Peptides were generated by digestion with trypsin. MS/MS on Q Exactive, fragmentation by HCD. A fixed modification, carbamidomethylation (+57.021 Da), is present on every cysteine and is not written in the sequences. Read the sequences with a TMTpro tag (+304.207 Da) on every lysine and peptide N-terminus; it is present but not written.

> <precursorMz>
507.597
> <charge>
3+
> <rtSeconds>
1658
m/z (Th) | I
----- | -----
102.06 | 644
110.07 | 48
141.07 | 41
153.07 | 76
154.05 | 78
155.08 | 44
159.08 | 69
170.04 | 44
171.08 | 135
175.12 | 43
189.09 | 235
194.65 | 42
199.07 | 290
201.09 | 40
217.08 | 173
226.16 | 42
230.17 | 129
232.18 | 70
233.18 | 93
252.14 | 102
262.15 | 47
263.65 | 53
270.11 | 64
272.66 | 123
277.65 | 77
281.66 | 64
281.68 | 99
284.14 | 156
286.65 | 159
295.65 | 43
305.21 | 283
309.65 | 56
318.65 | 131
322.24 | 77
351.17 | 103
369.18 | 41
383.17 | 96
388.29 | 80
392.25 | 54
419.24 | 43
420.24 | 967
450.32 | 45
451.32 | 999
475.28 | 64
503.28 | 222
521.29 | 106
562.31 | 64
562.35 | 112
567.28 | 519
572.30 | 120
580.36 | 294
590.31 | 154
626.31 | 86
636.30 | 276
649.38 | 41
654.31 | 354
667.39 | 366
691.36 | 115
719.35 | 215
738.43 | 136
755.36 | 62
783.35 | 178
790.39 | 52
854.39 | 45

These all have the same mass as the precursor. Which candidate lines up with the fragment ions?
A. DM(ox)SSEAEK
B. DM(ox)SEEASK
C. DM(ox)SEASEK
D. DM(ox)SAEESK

C fits best.

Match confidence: confident
Interpreted peaks: 102.06 = imm. E; 141.07 = internal AS-H2O; 159.08 = internal AS; 189.09 = internal SE-CO; 199.07 = internal SE-H2O; 201.09 = internal EA; 217.08 = internal SE; 226.16 = y1(2+); 281.68 = y2-H2O(2+); 305.21 = intact tag; 392.25 = a1; 420.24 = b1; 451.32 = y1; 503.28 = b2-CH4SO; 562.35 = y2-H2O; 567.28 = b2; 580.36 = y2; 590.31 = b3-CH4SO; 626.31 = a3; 636.30 = b3-H2O; 649.38 = y3-H2O; 654.31 = b3; 667.39 = y3; 719.35 = b4-CH4SO; 738.43 = y4; 755.36 = a4; 783.35 = b4; 790.39 = b5-CH4SO; 854.39 = b5